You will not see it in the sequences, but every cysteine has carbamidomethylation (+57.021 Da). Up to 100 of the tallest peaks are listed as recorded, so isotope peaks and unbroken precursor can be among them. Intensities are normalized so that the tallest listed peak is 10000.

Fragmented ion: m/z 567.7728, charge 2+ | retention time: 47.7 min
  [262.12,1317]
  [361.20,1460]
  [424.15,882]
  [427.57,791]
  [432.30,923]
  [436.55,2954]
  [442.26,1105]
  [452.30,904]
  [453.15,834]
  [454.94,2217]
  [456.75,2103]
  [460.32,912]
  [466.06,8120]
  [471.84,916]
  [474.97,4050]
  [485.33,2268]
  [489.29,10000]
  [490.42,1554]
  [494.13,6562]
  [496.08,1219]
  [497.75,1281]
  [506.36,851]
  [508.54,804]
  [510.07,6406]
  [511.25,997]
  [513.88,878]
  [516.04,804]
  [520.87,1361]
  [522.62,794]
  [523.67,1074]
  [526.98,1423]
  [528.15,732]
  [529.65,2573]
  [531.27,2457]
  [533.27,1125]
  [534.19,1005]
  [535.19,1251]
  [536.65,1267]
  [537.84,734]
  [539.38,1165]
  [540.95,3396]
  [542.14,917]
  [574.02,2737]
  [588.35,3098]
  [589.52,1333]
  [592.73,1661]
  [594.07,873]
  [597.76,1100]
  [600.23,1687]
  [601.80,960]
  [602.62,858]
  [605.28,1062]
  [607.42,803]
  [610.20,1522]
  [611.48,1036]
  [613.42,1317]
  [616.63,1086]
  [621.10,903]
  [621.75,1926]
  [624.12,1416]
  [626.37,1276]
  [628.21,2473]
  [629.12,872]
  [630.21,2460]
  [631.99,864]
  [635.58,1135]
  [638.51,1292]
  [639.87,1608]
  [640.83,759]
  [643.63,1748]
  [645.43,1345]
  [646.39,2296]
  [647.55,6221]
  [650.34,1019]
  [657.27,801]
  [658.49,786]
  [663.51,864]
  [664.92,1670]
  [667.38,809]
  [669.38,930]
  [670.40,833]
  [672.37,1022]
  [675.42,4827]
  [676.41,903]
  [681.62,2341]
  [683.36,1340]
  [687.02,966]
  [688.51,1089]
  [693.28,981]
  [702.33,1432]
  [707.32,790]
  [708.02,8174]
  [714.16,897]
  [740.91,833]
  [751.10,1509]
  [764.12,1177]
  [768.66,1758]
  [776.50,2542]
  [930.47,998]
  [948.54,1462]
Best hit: DAN[+0.9840]GTSVGAVSR [0.98]
Modified residues: deamidation on N3
Calculated monoisotopic mass: 1133.5313 Da
Share of listed intensity explained: 21%
Bond coverage: 8 of 11
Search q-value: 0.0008
From protein: Bifunctional purine biosynthetic protein ADE1 (ade1, P20772)
Protein's organism: Schizosaccharomyces pombe
Measured neutral mass: 1133.531 Da
Order taken from the database: D1-A2, N3-G4, S11-R12
Marked peaks: y5 = 489.29 | y7 = 675.42 | y10++ = 474.97 | y6 = 588.35 | y8 = 776.50 | b7 = 646.39 | y5 isotope = 490.42 | y10 = 948.54 | y3 = 361.20 | y6 isotope = 589.52 | y2 = 262.12 | b5-H2O = 442.26 | y4 = 432.30 | y7 isotope = 676.41

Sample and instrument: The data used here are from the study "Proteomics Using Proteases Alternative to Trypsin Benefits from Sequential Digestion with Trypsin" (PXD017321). The sample was prepared from Schizosaccharomyces pombe OY26. The sample: strain: oy26; material: whole cell lysate; extract: in-gel digest with AspN. For digestion, Asp-N was used. Instrument and fragmentation method: LTQ Orbitrap Elite, CID. Fragment m/z values are accurate only to about 0.5.